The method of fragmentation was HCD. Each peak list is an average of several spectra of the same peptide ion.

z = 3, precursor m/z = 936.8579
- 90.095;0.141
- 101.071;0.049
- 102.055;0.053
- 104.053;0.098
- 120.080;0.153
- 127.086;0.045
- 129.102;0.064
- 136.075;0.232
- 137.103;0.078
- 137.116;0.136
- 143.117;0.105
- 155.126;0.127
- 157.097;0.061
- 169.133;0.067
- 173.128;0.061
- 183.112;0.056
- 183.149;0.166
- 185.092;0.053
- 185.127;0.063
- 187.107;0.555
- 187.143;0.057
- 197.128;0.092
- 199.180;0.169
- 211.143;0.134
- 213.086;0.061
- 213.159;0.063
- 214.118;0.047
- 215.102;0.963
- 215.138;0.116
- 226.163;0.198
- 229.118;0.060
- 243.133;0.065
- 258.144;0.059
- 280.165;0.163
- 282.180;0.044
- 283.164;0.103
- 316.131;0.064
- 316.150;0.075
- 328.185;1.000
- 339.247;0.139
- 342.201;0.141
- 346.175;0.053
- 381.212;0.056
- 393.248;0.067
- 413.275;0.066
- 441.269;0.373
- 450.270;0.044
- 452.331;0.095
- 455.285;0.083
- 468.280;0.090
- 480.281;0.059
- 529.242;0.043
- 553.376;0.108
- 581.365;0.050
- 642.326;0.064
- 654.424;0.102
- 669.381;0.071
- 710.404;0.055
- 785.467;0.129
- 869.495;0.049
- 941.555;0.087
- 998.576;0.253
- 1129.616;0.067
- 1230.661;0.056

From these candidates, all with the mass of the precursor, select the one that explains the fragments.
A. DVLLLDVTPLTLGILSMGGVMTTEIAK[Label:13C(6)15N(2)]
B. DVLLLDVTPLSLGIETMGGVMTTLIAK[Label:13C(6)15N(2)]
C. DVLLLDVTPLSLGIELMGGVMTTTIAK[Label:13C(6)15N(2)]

Best fit: B
Ion matches (b and y): 9 for A, 16 for B and 9 for C.

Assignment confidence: near certain
Annotation: 102.055 [immonium E]; 104.053 [immonium M]; 129.102 [internal GV-28]; 137.116 [y1-18]; 155.126 [y1]; 157.097 [internal GV]; 183.149 [internal PL-28]; 185.127 [internal IA]; 187.107 [a2]; 187.143 [internal TL-28]; 197.128 [internal TL-18]; 211.143 [internal PL]; 213.159 [internal VL]; 214.118 [internal GGV]; 215.102 [b2]; 215.138 [internal TL]; 226.163 [y2]; 229.118 [internal LD]; 243.133 [internal IE]; 258.144 [internal SLG]; 316.150 [internal DVT]; 328.185 [b3]; 339.247 [y3]; 342.201 [internal LLD]; 413.275 [a4]; 441.269 [b4]; 452.331 [y4]; 455.285 [internal LLLD]; 468.280 [internal PLSLG]; 553.376 [y5]; 581.365 [internal PLSLGI]; 654.424 [y6]; 669.381 [b6]; 785.467 [y7]; 869.495 [b8]; 941.555 [y9]; 998.576 [y10]; 1129.616 [y11]; 1230.661 [y12]